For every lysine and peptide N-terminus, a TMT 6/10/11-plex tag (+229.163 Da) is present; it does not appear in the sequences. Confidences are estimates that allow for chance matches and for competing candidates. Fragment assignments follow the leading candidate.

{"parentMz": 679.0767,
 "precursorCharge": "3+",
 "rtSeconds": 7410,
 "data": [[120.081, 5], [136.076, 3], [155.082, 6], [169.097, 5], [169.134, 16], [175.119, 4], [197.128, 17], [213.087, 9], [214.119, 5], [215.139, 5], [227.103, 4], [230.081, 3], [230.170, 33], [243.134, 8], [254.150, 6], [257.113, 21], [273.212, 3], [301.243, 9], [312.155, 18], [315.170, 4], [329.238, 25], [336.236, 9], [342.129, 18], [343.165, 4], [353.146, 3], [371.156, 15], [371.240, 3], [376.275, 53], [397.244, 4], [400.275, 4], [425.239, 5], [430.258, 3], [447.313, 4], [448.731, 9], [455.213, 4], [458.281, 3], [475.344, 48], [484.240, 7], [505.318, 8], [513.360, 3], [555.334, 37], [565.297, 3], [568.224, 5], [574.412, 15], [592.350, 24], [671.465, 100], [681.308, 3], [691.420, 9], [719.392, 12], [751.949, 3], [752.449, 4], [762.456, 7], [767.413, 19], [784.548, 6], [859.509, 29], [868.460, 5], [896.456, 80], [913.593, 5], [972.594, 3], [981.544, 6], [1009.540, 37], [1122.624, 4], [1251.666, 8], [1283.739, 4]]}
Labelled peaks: int. PV-CO at 169.13; int. PV at 197.13; int. PD at 213.09; int. EI-CO at 215.14; int. PE at 227.10; tag ion at 230.17; int. EI at 243.13; a1 at 301.24; b1 at 329.24; y4++ at 336.24; int. EPD at 342.13; y1 at 376.28; int. PDEI at 455.21; y2 at 475.34; b3 at 555.33; int. PEPDE at 568.22; y3 at 574.41; y4 at 671.47; int. PEPDEI at 681.31; b5 at 767.41; y5 at 784.55; a6 at 868.46; b6 at 896.46; y6 at 913.59; a7 at 981.54; b7 at 1009.54; b8 at 1122.62; b9 at 1251.67
Match: VPEPDEIIELPVVK, 99%
Modified residues: only the fixed ones
Precursor error: +3.2 ppm
Explained intensity: 70%
Bond coverage: 11 of 13
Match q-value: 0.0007
Neutral mass: 2034.208 Da
Order not shown by the fragments: P2-E3, P4-D5

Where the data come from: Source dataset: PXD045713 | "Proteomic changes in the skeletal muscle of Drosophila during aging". Sample origin: Drosophila melanogaster. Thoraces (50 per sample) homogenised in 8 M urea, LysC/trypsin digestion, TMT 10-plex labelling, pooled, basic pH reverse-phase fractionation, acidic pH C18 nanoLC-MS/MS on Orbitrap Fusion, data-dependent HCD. Conditions of this sample: run type: fraction series; strain: w1118; material: thorax (skeletal muscle), male; mixed conditions: age 1 week and 8 weeks; fraction: 15. The enzyme used for digestion was trypsin. Setup: Orbitrap Fusion, HCD.